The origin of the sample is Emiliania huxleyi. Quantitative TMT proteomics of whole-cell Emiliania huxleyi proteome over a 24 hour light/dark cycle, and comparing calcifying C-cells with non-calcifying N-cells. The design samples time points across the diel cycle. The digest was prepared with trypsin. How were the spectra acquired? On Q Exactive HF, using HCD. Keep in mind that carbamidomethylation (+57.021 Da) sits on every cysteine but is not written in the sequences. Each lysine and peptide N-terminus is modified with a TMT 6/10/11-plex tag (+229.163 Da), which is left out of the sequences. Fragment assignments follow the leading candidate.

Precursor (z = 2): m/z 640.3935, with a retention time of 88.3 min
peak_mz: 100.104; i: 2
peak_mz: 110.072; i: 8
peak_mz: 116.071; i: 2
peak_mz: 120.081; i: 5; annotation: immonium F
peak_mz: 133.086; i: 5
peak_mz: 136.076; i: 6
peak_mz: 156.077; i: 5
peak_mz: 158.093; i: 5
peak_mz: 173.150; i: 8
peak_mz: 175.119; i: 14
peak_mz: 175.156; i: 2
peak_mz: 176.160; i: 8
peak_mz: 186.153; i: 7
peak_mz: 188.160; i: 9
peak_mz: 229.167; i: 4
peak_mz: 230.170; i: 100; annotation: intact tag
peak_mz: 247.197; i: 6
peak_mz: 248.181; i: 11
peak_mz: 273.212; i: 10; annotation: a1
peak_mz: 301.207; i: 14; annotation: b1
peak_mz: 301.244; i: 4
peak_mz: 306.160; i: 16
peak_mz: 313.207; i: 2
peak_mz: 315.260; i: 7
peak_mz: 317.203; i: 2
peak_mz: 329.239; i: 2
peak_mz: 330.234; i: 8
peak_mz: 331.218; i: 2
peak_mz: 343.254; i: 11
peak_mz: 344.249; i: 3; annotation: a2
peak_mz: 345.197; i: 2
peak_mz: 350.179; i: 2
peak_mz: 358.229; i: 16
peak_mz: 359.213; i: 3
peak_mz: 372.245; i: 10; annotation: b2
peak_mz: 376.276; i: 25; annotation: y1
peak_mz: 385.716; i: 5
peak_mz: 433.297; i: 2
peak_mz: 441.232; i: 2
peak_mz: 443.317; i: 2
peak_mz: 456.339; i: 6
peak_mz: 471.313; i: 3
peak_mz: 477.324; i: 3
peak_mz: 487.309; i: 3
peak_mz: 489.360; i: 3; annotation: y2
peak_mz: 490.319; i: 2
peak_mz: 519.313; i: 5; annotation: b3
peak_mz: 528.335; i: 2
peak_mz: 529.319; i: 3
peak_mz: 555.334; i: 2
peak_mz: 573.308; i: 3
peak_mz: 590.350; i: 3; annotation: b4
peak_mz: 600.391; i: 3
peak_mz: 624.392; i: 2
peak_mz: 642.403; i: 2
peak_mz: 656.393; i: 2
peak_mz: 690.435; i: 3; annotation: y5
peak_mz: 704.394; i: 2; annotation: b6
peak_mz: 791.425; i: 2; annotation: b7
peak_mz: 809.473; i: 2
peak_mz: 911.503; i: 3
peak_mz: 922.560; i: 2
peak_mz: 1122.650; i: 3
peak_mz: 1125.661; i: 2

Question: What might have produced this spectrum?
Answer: AAFAGGSIK
Reliability: 95%
Could also be: none close

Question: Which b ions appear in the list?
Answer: b1, b2, b3, b4, b6 and b7.

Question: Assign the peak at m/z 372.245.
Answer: m/z: 372.245 | Ion: b2 | Description: the first 2 residues (AA), charge 1+